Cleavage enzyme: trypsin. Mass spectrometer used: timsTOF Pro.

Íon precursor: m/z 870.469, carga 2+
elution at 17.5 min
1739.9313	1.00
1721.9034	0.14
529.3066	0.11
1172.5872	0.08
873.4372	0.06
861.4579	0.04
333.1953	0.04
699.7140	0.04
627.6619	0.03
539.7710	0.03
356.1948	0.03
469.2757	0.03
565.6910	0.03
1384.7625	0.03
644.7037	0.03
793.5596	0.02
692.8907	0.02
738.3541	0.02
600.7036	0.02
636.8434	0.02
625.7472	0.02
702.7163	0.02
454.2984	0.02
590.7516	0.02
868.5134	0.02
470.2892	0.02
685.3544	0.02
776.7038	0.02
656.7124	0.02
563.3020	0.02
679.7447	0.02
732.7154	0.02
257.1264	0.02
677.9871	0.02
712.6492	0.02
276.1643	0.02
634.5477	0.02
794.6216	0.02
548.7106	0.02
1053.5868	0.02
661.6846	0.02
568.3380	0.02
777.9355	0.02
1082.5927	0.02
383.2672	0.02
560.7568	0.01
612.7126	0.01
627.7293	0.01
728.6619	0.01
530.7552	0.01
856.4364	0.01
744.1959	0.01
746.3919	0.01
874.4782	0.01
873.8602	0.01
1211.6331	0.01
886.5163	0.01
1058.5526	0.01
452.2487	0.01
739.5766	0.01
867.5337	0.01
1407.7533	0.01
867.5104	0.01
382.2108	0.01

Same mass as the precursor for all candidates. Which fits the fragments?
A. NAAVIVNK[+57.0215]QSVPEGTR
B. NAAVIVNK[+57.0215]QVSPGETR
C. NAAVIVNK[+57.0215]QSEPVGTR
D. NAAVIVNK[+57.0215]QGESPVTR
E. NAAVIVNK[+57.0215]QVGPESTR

C. Matches among the b and y ions: 14 for A, 12 for B, 16 for C, 12 for D and 12 for E.

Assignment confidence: 0.90
Fragment assignments: 257.1264 (b3) | 276.1643 (y2) | 356.1948 (b4) | 383.2672 (internal-AVIV) | 452.2487 (b5-NH3) | 469.2757 (b5) | 529.3066 (y5) | 568.3380 (b6) | 692.8907 (y12^2) | 777.9355 (y14^2) | 861.4579 (parent-H2O^2) | 867.5104 (b8) | 873.4372 (y8) | 1058.5526 (y9) | 1082.5927 (b10) | 1172.5872 (y10) | 1211.6331 (b11) | 1384.7625 (y12) | 1407.7533 (b13) | 1739.9313 (parent)